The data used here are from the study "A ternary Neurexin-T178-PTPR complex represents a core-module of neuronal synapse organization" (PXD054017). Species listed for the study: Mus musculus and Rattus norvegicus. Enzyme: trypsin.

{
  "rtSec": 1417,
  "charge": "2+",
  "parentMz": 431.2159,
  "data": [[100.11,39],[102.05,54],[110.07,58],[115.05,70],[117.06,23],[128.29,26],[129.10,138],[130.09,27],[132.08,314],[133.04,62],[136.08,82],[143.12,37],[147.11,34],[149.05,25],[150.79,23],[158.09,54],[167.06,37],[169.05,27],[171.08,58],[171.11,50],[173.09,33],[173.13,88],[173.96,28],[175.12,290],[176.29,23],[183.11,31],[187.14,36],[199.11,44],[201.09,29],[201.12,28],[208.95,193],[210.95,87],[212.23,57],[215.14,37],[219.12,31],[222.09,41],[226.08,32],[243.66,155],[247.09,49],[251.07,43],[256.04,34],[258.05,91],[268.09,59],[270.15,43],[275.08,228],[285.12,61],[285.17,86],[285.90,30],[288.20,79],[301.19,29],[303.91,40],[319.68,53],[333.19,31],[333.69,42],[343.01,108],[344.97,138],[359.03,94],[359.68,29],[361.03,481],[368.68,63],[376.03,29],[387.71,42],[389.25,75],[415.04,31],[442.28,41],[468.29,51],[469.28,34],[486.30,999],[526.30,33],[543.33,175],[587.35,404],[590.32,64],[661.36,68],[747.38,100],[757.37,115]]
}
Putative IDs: {"NC(+57.02)TPTLR": "high, 99%"}
Chemical formula: C34H60N12O12S
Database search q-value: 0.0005
Labelled peaks: 133.04 immonium C(cam), 158.09 y1-NH3, 171.11 TP-CO internal, 175.12 y1, 187.14 TL-CO internal, 199.11 TP internal, 215.14 TL internal, 243.66 y4²⁺, 247.09 a2, 258.05 b2-NH3, 275.08 b2, 285.17 y5-H2O²⁺, 288.20 y2, 389.25 y3, 468.29 y4-H2O, 469.28 y4-NH3, 486.30 y4, 587.35 y5, 747.38 y6